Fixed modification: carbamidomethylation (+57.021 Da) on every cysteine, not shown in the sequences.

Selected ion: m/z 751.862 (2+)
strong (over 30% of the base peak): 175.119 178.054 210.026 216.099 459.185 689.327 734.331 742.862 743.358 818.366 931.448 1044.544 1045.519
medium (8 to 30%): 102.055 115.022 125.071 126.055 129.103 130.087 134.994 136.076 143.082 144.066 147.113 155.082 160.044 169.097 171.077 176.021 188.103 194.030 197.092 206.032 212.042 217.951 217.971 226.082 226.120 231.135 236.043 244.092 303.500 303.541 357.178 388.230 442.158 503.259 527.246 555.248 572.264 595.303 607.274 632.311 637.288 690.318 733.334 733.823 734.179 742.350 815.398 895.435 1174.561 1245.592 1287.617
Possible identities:
1. NTNELIEGEDNVR: 99%
Chemical formula: C60H99N19O26
Calculated mass: 1501.7009 Da
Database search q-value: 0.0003
Protein: Acireductone dioxygenase (mtnD, A0ABT6TFK9)
Peaks accounted for: imm E = 102.055 | y1 = 175.119 | a2 = 188.103 | b2 = 216.099 | int. NE-H2O = 226.082 | int. NE = 244.092 | int. NEL = 357.178 | y3 = 388.230 | b4-NH3 = 442.158 | b4 = 459.185 | y4 = 503.259 | b5-NH3 = 555.248 | b5 = 572.264 | y5 = 632.311 | y6 = 689.327 | precursor-H2O 2+ = 742.862 | precursor-NH3 2+ = 743.358 | y7 = 818.366 | y8 = 931.448 | y9 = 1044.544 | y11 = 1287.617

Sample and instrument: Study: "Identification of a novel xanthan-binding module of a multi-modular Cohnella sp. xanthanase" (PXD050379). Organism of origin: Cohnella sp. The protease used was trypsin. Fragmentation by HCD; spectra measured on Q Exactive HF.